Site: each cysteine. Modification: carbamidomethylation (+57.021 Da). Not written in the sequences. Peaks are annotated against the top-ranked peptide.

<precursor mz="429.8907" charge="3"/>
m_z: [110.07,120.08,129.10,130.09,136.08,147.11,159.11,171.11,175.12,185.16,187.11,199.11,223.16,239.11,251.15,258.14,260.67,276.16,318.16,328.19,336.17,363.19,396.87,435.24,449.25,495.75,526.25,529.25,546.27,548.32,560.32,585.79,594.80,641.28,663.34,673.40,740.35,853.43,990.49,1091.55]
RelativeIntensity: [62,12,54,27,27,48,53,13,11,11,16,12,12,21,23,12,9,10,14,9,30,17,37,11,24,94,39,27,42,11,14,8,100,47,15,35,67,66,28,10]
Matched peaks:
y1: 147.11
y2: 276.16
y3: 363.19
y4: 526.25
y5: 641.28
y6: 740.35
y7: 853.43
y8: 990.49
y8++: 495.75
y9: 1091.55
y9++: 546.27
y10++: 594.80
y10+++: 396.87
b4: 435.24
b5: 548.32
y1-H2O: 129.10
y1-NH3: 130.09
y2-H2O: 258.14
y10-H2O++: 585.79
internal PT-CO: 171.11
internal PT: 199.11
internal HI-CO: 223.16
internal TH: 239.11
internal HI: 251.15
internal PTH-H2O: 318.16
internal IVD: 328.19
internal PTH: 336.17
internal PTHI: 449.25
internal PTHIVD: 663.34
imm. H: 110.07
imm. Y: 136.08
Suggested sequence: VPTHIVDYSEK
Confidence: 99%
Competing matches: none close
Mods: none
Chemical formula: C58H90N14O19
Calculated mass: 1286.6507 Da
Matched intensity: 84%
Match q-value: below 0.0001
Source protein: Mitochondrial Rho GTPase (RHOT2, A0A8D3APA9)
Order not fixed by the main ion series: none

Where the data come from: The sample derives from Scophthalmus maximus. Recorded for this sample: material: liver lipid droplets; time: 48 hours post-injection; treatment: PBS injection (control). The digest was prepared with trypsin. Tandem mass spectra were obtained on Q Exactive HF by means of HCD fragmentation.